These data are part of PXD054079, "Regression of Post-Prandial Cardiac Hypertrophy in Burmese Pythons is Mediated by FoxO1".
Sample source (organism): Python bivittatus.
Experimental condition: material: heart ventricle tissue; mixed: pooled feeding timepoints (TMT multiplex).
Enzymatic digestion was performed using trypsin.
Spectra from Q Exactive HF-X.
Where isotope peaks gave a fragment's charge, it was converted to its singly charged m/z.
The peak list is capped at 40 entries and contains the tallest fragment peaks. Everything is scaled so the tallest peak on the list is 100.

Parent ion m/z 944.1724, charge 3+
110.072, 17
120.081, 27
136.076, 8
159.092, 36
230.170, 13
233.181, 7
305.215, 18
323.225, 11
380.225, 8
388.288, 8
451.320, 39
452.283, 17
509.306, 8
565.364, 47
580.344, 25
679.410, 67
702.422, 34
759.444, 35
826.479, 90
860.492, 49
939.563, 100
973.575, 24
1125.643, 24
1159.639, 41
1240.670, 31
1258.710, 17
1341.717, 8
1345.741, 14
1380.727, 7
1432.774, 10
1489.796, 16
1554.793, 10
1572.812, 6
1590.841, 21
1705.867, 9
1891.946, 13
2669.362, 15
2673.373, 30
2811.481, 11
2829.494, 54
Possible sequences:
- (tmtpro)-FGAVFLWDTGSSVGELTGHNK(tmtpro), probability 99%
Modifications: a TMTpro tag on the N-terminus and a TMTpro tag on K21
Calculated mass: 2829.4947 Da
Error: +0.2 ppm
Explained intensity: 85%
Backbone bonds with an ion: 19 of 20
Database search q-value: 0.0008
Neutral mass: 2829.495 Da
Residues whose order the peaks leave open: G14-E15
Interpreted peaks: imm. H 110.072 | imm. F 120.081 | imm. W 159.092 | tag ion 305.215 | y4^2+ 380.225 | y1 451.320 | b1 452.283 | b2 509.306 | y2 565.364 | b3 580.344 | b4 679.410 | y3 702.422 | y4 759.444 | b5 826.479 | y5 860.492 | b6 939.563 | y6 973.575 | b7 1125.643 | y8 1159.639 | b8 1240.670 | y9 1258.710 | b9 1341.717 | y10 1345.741 | b10-18 1380.727 | y11 1432.774 | y12 1489.796 | b12-18 1554.793 | b12 1572.812 | y13 1590.841 | y14 1705.867 | y15 1891.946